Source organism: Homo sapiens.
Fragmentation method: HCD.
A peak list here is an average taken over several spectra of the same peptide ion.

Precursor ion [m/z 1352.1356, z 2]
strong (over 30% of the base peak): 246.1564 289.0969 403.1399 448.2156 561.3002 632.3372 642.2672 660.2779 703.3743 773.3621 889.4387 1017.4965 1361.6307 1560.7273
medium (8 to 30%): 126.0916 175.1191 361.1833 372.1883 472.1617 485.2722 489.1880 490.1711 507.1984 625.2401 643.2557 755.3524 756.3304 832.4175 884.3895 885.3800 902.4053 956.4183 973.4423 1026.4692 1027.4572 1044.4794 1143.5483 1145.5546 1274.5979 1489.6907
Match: C[Carbamidomethyl]QNSK[Acetyl]LEAAVAQSEQQGEAALSDAR, probability 0.99
Modifications: carbamidomethylation on C1 and acetylation on K5
Formula: C108H179N35O44S
Theoretical neutral mass: 2702.2566 Da
Backbone bonds with an ion: 23 of 24
Order not shown by the fragments: C1-Q2
Peak labels: y1 at 175.1191, y2 at 246.1564, y3 at 361.1833, y4 at 448.2156, y5 at 561.3002, y6 at 632.3372, y7 at 703.3743, y8 at 832.4175, y9 at 889.4387, y10 at 1017.4965, y11 at 1145.5546, y12 at 1274.5979, y13 at 1361.6307, y14 at 1489.6907, y15 at 1560.7273, b2 at 289.0969, b3 at 403.1399, b4 at 490.1711, b5 at 660.2779, b6 at 773.3621, b7 at 902.4053, b8 at 973.4423, b9 at 1044.4794, b10 at 1143.5483, b4-H2O at 472.1617, b5-H2O at 642.2672, b5-NH3 at 643.2557, b6-H2O at 755.3524, b6-NH3 at 756.3304, b7-H2O at 884.3895, b7-NH3 at 885.3800, b8-NH3 at 956.4183, b9-H2O at 1026.4692, b9-NH3 at 1027.4572, int. NSK[Acetyl] at 372.1883, int. NSK[Acetyl]L at 485.2722, Imm-K(ac)-NH3 at 126.0916